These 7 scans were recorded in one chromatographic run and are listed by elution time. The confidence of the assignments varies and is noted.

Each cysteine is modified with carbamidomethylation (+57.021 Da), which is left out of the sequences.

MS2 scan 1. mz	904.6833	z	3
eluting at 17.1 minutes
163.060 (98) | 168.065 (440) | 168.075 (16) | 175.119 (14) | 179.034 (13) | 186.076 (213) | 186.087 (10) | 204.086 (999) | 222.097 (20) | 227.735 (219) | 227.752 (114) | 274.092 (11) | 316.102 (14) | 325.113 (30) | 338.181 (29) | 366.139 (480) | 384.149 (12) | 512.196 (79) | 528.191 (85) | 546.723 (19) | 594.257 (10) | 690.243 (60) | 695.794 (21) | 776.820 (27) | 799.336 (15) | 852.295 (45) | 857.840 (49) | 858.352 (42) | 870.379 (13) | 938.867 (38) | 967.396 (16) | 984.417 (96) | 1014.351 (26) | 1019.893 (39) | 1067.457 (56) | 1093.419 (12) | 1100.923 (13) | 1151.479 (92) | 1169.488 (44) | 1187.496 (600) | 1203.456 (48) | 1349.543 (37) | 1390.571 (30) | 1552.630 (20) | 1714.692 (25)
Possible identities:
- N[Glycan:HexNAc3Hex6Fuc1]ASNMEYR [90%]
Explained intensity: 75%; Measured neutral mass: 2711.028 Da
Fragment assignments: 175.119 -> y1, 338.181 -> y2, 799.336 -> y6, 870.379 -> y7, 186.087 -> b2, 168.075 -> b2-H2O, 168.065 -> HexNAc-2H2O oxonium, 186.076 -> HexNAc-H2O oxonium, 204.086 -> HexNAc oxonium, 366.139 -> HexHexNAc oxonium, 512.196 -> HexHexNAcFuc oxonium, 528.191 -> Hex2HexNAc oxonium, 594.257 -> Y1++, 695.794 -> Y2++, 776.820 -> Y3++, 857.840 -> Y4++, 938.867 -> Y5++, 984.417 -> Y0, 1187.496 -> Y1, 1390.571 -> Y2, 1552.630 -> Y3, 1714.692 -> Y4

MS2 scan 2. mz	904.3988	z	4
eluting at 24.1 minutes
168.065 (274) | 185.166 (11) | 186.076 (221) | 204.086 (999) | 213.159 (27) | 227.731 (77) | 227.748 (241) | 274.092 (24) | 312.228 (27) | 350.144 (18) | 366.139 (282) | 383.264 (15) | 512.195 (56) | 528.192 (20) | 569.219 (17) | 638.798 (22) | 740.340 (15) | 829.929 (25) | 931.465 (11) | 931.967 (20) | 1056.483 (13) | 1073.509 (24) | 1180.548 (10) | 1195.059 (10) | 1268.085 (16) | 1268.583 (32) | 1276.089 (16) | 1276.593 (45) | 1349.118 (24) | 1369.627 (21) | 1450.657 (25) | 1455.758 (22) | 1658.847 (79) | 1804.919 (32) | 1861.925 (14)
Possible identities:
- VLVAPPSEEANTTK, glycosylated (about 2159 Da of glycan, composition uncertain) [90%]
Measured neutral mass: 3613.566 Da
Fragment assignments: 1073.509 -> y10, 213.159 -> b2, 312.228 -> b3, 383.264 -> b4, 1056.483 -> y10-NH3, 185.166 -> a2, 168.065 -> HexNAc-2H2O oxonium, 186.076 -> HexNAc-H2O oxonium, 204.086 -> HexNAc oxonium, 366.139 -> HexHexNAc oxonium, 512.195 -> HexHexNAcFuc oxonium, 528.192 -> Hex2HexNAc oxonium, 829.929 -> Y1++, 931.465 -> Y2++, 1455.758 -> Y0, 1658.847 -> Y1, 1804.919 -> Y1+Fuc, 1861.925 -> Y2, 931.967 -> Y2++ 13C

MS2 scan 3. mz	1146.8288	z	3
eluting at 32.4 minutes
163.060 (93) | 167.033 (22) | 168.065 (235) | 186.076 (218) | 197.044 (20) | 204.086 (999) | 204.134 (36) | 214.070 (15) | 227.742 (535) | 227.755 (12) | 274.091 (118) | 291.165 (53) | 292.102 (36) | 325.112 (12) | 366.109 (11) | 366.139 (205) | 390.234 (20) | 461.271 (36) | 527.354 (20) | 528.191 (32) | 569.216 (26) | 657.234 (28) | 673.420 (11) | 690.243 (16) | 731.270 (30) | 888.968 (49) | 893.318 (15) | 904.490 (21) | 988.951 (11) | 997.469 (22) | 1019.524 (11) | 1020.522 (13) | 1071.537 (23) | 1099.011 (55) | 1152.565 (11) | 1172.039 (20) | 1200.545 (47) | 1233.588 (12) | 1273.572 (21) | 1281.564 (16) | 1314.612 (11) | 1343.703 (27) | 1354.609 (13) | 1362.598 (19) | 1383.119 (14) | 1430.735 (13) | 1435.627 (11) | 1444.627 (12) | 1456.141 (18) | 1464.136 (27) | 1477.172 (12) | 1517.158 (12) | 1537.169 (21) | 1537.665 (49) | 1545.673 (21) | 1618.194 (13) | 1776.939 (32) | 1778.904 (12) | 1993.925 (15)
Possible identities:
- TNSTCSPNLDACLVAVSGK with an N-glycan of about 1445 Da, composition not settled [90%]
Measured neutral mass: 3437.465 Da
Fragment assignments: 204.134 -> y2, 291.165 -> y3, 390.234 -> y4, 461.271 -> y5, 673.420 -> y7, 904.490 -> y9, 1019.524 -> y10, 1343.703 -> y13, 1430.735 -> y14, 731.270 -> b7-NH3, 168.065 -> HexNAc-2H2O oxonium, 186.076 -> HexNAc-H2O oxonium, 204.086 -> HexNAc oxonium, 366.139 -> HexHexNAc oxonium, 528.191 -> Hex2HexNAc oxonium, 997.469 -> Y0++, 1099.011 -> Y1++, 1172.039 -> Y1+Fuc++, 1200.545 -> Y2++, 1273.572 -> Y2+Fuc++, 1281.564 -> Y3++, 1362.598 -> Y4++, 1993.925 -> Y0, 1020.522 -> y10 13C

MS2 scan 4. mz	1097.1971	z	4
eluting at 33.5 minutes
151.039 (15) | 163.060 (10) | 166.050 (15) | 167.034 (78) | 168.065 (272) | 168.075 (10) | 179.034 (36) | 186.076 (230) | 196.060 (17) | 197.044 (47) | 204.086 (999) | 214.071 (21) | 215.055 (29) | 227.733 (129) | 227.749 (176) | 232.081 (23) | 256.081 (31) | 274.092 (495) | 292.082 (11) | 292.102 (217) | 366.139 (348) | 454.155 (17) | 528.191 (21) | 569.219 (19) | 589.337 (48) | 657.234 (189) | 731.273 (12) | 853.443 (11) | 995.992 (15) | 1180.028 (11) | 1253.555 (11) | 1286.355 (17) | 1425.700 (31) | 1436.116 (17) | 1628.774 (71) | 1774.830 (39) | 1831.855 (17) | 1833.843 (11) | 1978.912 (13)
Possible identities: unknown
Measured neutral mass: 4384.759 Da

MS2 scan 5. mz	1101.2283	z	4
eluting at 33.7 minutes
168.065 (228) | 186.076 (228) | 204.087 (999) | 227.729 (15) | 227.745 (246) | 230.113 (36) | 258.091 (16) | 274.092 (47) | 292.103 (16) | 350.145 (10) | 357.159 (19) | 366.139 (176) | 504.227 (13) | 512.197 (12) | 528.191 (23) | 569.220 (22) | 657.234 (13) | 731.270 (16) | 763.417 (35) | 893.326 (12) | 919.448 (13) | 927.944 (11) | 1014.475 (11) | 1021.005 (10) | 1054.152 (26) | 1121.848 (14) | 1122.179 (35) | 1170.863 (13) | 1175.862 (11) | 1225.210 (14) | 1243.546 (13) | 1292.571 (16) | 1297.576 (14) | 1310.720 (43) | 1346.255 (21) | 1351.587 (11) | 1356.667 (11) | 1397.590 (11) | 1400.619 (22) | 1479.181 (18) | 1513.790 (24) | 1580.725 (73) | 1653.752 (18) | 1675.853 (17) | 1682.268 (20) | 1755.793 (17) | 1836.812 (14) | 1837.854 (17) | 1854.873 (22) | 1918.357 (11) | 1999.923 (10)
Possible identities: not identified
Measured neutral mass: 4400.884 Da

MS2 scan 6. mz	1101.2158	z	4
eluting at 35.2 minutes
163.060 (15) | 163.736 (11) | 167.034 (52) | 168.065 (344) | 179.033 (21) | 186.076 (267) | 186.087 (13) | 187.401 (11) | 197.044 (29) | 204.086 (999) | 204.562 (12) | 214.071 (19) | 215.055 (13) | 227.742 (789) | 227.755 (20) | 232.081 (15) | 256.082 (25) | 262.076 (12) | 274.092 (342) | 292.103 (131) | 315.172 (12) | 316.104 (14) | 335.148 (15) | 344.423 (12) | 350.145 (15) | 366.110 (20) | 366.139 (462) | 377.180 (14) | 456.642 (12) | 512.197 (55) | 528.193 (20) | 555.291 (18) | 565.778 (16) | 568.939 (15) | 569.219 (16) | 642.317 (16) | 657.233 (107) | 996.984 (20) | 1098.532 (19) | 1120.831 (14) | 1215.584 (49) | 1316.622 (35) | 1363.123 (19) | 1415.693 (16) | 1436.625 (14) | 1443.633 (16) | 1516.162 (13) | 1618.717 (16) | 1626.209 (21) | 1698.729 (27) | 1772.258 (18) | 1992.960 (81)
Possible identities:
- FLNVTPNVEVNVECR carrying about 2612 Da of N-glycan of unsettled composition [90%]
Measured neutral mass: 4400.834 Da
Fragment assignments: 335.148 -> y2, 1215.584 -> y10, 1316.622 -> y11, 1415.693 -> y12, 168.065 -> HexNAc-2H2O oxonium, 186.076 -> HexNAc-H2O oxonium, 204.086 -> HexNAc oxonium, 274.092 -> NeuAc-H2O oxonium, 292.103 -> NeuAc oxonium, 366.139 -> HexHexNAc oxonium, 512.197 -> HexHexNAcFuc oxonium, 528.193 -> Hex2HexNAc oxonium, 657.233 -> HexHexNAcNeuAc oxonium, 996.984 -> Y1++, 1098.532 -> Y2++, 1992.960 -> Y1

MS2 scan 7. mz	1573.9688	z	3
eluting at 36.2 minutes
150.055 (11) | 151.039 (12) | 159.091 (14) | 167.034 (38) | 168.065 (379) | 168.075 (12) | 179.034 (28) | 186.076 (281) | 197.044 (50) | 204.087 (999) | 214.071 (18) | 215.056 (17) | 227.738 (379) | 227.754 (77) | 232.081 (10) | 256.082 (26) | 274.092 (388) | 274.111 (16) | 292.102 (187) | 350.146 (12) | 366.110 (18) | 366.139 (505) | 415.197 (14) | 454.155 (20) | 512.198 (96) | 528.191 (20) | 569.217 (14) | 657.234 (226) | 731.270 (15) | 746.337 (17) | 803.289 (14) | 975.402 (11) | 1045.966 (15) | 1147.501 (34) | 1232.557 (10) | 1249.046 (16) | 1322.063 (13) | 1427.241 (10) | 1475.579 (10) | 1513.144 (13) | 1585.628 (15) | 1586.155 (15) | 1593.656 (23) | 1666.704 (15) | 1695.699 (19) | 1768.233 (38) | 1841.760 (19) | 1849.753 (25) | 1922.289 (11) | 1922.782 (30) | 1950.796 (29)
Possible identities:
- LDWLGN[Glycan:HexNAc6Hex6Fuc1NeuAc1]CSGLNDESYGYK at M+1 [90%]
Explained intensity: 75%; Measured neutral mass: 4718.885 Da (M+1 peak)
Fragment assignments: 746.337 -> y6, 975.402 -> y8, 1232.557 -> y11, 415.197 -> b3, 168.065 -> HexNAc-2H2O oxonium, 186.076 -> HexNAc-H2O oxonium, 204.087 -> HexNAc oxonium, 274.092 -> NeuAc-H2O oxonium, 292.102 -> NeuAc oxonium, 366.139 -> HexHexNAc oxonium, 512.198 -> HexHexNAcFuc oxonium, 528.191 -> Hex2HexNAc oxonium, 657.234 -> HexHexNAcNeuAc oxonium, 1045.966 -> Y0++, 1147.501 -> Y1++, 1249.046 -> Y2++, 1322.063 -> Y2+Fuc++, 159.091 -> Imm-W

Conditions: Proteins were subjected to digestion with trypsin. How were the ions fragmented? By HCD.